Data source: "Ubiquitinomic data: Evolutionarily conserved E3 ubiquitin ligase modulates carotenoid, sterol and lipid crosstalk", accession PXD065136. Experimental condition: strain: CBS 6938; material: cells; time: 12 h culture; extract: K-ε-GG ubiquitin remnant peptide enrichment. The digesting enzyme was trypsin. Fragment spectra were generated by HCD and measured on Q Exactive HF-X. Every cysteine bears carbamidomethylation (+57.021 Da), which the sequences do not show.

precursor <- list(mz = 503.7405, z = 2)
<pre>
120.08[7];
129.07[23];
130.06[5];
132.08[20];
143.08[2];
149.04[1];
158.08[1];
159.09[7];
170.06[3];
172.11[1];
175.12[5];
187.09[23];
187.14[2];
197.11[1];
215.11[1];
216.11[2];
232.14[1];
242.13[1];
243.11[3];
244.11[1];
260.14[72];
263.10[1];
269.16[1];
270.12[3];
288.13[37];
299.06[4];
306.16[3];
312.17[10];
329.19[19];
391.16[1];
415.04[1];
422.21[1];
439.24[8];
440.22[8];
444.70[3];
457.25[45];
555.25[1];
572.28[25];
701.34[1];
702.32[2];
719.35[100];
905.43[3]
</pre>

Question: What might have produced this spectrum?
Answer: TWFDQPGR, probability 99%

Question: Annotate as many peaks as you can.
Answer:
mz,ion
120.08,Imm-F
159.09,Imm-W
175.12,y1
215.11,y2-NH3
232.14,y2
260.14,a2
263.10,int. FD
270.12,b2-H2O
288.13,b2
312.17,y3-NH3
329.19,y3
391.16,int. FDQ
439.24,y4-H2O
440.22,y4-NH3
444.70,y7-NH3++
457.25,y4
555.25,y5-NH3
572.28,y5
701.34,y6-H2O
702.32,y6-NH3
719.35,y6
905.43,y7

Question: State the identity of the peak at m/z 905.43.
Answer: At m/z 905.43: y7, corresponding to the last 7 residues (WFDQPGR), charge 1+.

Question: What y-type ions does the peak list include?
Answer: y1, y2, y3, y4, y5, y6 and y7.

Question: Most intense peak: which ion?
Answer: m/z 719.35 corresponds to y6, i.e. the last 6 residues (FDQPGR), charge 1+.